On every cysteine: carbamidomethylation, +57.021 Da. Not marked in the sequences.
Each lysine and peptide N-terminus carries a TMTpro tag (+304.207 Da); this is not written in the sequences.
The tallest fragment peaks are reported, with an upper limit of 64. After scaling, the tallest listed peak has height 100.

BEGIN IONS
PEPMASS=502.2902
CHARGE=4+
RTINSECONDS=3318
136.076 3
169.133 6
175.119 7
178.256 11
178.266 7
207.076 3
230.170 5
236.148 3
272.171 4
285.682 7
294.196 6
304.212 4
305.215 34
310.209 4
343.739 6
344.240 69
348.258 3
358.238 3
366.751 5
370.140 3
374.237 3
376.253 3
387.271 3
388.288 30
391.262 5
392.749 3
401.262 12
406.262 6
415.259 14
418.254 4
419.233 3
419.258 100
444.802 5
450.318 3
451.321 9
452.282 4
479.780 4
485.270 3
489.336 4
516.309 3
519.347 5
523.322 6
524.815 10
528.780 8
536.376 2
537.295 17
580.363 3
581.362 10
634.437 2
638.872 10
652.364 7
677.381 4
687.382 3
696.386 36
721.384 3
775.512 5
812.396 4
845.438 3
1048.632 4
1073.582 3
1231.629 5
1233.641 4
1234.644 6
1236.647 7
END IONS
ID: NPVDDICIAKPR
How sure: firm, 99%
Chemical formula: C75[13C]14H150N20[15N]4O25S
Calculated mass: 2005.1276 Da
Bond coverage: 10 of 11
Marked peaks: 175.119 is y1+ | 272.171 is y2+ | 305.215 is cleaved tag | 391.262 is a1+ | 419.258 is b1+ | 444.802 is y5++ | 516.309 is b2+ | 524.815 is y6++ | 581.362 is y7++ | 638.872 is y8++ | 687.382 is y9-H2O++ | 696.386 is y9++ | 775.512 is y4+ | 845.438 is b5+ | 1048.632 is y6+ | 1231.629 is b8+

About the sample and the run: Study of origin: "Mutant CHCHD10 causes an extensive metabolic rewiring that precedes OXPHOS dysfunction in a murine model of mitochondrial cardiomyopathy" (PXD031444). Taxonomy: Mus musculus. The sample: material: heart. Digestion protease: trypsin. Fragmentation by HCD; spectra measured on Orbitrap Fusion Lumos.